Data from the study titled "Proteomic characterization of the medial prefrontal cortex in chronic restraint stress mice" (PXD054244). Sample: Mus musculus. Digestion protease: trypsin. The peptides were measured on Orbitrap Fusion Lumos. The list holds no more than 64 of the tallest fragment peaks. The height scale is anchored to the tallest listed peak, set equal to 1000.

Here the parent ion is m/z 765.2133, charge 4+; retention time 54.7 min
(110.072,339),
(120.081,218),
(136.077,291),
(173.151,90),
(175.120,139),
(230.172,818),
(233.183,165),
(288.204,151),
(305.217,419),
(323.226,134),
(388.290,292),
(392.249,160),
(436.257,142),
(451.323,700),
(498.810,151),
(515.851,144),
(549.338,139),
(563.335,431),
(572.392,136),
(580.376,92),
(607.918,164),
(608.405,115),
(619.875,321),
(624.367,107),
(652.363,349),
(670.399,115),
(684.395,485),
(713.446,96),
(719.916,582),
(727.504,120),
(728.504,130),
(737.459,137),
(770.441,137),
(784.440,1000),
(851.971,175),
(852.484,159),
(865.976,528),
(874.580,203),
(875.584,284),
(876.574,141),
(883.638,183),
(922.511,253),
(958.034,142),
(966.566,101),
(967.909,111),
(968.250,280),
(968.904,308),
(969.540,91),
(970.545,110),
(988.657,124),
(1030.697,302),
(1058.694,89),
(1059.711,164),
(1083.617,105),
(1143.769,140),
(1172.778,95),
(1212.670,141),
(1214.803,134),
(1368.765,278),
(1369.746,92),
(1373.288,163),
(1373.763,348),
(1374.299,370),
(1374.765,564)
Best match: [+304.2071]-MK[+304.2071]QELEAEYLAIFK[+304.2071]K[+304.2071] - 0.99
PTMs: a TMTpro tag on the N-terminus, a TMTpro tag on K2, a TMTpro tag on K14 and a TMTpro tag on K15 | Chemical formula: C117[13C]28H237N23[15N]8O36S | Matched intensity: 45% | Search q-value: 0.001 | Observed mass: 3056.824 Da
Peaks accounted for: 451.323 y(1), 883.638 y(2), 1030.697 y(3), 515.851 y(3)^2, 1143.769 y(4), 572.392 y(4)^2, 1214.803 y(5), 607.918 y(5)^2, 436.257 b(1), 498.810 b(3)^2, 563.335 b(4)^2, 619.875 b(5)^2, 684.395 b(6)^2, 719.916 b(7)^2, 784.440 b(8)^2, 865.976 b(9)^2, 922.511 b(10)^2, 958.034 b(11)^2, 120.081 immonium F, 136.077 immonium Y, 305.217 whole tag